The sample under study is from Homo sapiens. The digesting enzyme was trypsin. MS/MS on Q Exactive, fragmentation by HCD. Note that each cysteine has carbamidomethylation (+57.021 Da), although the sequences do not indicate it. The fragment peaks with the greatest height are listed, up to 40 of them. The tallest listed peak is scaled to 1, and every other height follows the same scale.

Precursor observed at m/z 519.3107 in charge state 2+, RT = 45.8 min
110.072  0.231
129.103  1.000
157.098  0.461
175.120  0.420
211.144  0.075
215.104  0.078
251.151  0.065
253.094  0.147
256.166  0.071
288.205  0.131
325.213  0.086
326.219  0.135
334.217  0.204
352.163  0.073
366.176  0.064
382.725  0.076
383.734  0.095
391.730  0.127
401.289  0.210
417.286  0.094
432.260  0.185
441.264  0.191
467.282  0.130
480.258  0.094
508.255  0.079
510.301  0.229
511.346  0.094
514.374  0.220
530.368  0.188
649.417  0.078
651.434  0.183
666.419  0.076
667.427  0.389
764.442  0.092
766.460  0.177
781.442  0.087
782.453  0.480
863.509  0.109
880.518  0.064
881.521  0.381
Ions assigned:
175.120 → y1
288.205 → y2
401.289 → y3
514.374 → y4
667.427 → y5
334.217 → y5²⁺
782.453 → y6
391.730 → y6²⁺
881.521 → y7
441.264 → y7²⁺
157.098 → b2
256.166 → b3
863.509 → b8
432.260 → b8²⁺
764.442 → y6-H2O
382.725 → y6-H2O²⁺
129.103 → a2
510.301 → prec-H2O²⁺
215.104 → internal-VD
110.072 → immonium H
Peptide call: GVVDH[+15.9949]LLLR
Certainty: 0.55
Alternatives: none